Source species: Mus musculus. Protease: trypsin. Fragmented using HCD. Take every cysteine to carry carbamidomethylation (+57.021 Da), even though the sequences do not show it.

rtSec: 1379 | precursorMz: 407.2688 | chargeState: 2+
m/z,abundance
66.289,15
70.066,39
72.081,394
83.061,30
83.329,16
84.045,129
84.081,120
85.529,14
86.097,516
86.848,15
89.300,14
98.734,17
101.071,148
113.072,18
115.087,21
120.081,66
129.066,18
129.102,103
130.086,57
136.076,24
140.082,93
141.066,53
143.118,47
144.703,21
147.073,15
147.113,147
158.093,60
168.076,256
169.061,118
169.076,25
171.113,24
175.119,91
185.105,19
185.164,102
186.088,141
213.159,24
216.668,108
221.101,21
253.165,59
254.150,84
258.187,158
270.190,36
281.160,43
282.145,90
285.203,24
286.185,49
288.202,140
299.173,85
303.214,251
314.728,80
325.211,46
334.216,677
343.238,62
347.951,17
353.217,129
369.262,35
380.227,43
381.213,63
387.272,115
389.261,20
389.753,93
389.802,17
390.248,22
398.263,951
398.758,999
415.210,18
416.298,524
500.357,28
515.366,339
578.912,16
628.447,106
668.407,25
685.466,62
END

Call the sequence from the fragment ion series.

The precursor has m/z 407.2688 and charge 2+, which gives a neutral mass of 812.523 Da.

In the y series, reading runs from the C-terminus and begins at water plus a proton (19.018):
y1 147.113: +128.095 = K
y2 303.214: +156.101 = R
y3 416.298: +113.084 = L/I
y4 515.366: +99.068 = V
y5 628.447: +113.081 = L/I
y6 685.466: +57.019 = G
Step from the final y ion to the whole peptide (MH+): 128.06 = Q

b series read N-terminus first; origin at a proton (1.007):
b2 186.088: +185.081 = a gap (could be A + N, or G + Q, in either order)
b3 299.173: +113.085 = L/I

The peptide assignment is QGLVIRK, for which the calculated mass is 812.523 Da. The masses do not tell L from I, so that choice is not read from the ladders.

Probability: 0.99
Ions assigned: precursor-NH3^2 at 398.76 | precursor-H2O^2 at 398.26 | b6^2 at 334.22 | y3 at 416.30 | imm(L/I) at 86.10 | imm(V) at 72.08 | y4 at 515.37 | b2-H2O at 168.08 | y2 at 303.21 | y4^2 at 258.19 | a1 at 101.07 | y1 at 147.11 | b2 at 186.09 | imm(Q-NH3) at 84.05 | imm(K-NH3) at 84.08 | b2-NH3 at 169.06 | y5 at 628.45 | y1-H2O at 129.10 | LV-CO internal at 185.16 | b3-NH3 at 282.15 | b3 at 299.17 | y5^2 at 314.73 | b4-NH3 at 381.21 | y6^2 at 343.24 | y6 at 685.47 | a2 at 158.09 | y1-NH3 at 130.09 | y2-NH3 at 286.19 | GL-CO internal at 143.12 | b6-H2O^2 at 325.21 | b3-H2O at 281.16 | b4-H2O at 380.23 | IR internal at 270.19 | VIR internal at 369.26 | GL internal at 171.11 | y2-H2O at 285.20 | LV internal at 213.16